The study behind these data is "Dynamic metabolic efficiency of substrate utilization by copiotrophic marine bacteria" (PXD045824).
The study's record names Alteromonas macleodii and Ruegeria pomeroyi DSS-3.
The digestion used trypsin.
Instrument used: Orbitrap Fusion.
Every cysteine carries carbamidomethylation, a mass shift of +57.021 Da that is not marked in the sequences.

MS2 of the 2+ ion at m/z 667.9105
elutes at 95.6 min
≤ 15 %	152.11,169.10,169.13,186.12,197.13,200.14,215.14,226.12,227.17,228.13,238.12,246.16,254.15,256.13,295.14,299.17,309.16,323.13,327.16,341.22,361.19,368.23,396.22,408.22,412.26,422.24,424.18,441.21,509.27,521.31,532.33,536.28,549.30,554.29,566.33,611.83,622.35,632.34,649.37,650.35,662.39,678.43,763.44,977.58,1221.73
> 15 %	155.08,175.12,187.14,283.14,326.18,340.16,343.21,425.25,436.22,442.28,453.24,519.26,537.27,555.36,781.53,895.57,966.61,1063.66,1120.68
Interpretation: LTGPANILIVPAR
Confidence: very strong
Mods: none
Theoretical neutral mass: 1333.8082 Da
Precursor error: -1.3 ppm
Bond coverage: 11 of 12
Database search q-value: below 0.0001
Measured neutral mass: 1333.806 Da
Residues whose order the peaks leave open: none
Peak identities:
- y1, 175.12
- y2, 246.16
- y3, 343.21
- y4, 442.28
- y5, 555.36
- y7, 781.53
- y8, 895.57
- y9, 966.61
- y10, 1063.66
- y10++, 532.33
- y11, 1120.68
- y12, 1221.73
- b2, 215.14
- b6, 554.29
- y3-NH3, 326.18
- y4-NH3, 425.25
- b2-H2O, 197.13
- b3-H2O, 254.15
- b5-H2O, 422.24
- b6-H2O, 536.28
- b6-NH3, 537.27
- b7-H2O, 649.37
- b7-NH3, 650.35
- b8-NH3, 763.44
- a2, 187.14
- int. GP, 155.08
- int. PA, 169.10
- int. NI-CO, 200.14
- int. GPA, 226.12
- int. IL, 227.17
- int. NI, 228.13
- int. TGP-H2O, 238.12
- int. TGP, 256.13
- int. PAN, 283.14
- int. ANI, 299.17
- int. GPAN, 340.16
- int. NIL, 341.22
- int. PANI, 396.22
- int. ANIL, 412.26